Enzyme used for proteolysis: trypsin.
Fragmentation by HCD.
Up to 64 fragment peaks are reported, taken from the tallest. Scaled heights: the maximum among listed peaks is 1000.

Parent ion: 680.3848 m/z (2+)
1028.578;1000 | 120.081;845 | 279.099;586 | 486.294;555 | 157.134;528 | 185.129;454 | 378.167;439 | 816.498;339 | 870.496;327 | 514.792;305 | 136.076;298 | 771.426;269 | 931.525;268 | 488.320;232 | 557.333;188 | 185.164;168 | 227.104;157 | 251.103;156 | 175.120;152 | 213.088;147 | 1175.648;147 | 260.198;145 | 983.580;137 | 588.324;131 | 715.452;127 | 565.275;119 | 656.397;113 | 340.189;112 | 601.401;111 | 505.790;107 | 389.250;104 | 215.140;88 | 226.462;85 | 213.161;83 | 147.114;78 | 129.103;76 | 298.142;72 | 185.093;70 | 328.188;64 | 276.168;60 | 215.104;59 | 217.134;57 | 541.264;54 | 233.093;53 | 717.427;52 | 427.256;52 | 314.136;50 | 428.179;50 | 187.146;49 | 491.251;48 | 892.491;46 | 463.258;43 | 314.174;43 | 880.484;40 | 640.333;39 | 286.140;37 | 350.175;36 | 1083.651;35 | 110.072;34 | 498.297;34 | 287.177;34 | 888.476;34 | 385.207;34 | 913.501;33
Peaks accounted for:
immonium F: 120.081
a2: 157.134
y1: 175.120
int(PD-CO): 185.093
b2: 185.129
int(IV-CO): 185.164
int(IT-CO): 187.146
int(PD): 213.088
int(IV): 213.161
int(IT): 215.140
y2: 276.168
int(PDT): 314.136
y3: 389.250
int(PDTN): 428.179
y4: 488.320
y9-H2O++: 505.790
y9++: 514.792
int(PDTNI): 541.264
y10++: 588.324
y5: 601.401
int(PDTNIV): 640.333
y6: 715.452
y7: 816.498
y8: 931.525
y9: 1028.578
y10: 1175.648
Likeliest peptide: AIFPDTNIVITR - 0.99
Modified residues: none
Theoretical neutral mass: 1358.7558 Da
Mass error: -0.6 ppm
Matched intensity: 54%
Bond coverage: 10 of 11
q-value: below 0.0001
Residues the ladder does not order: A1-I2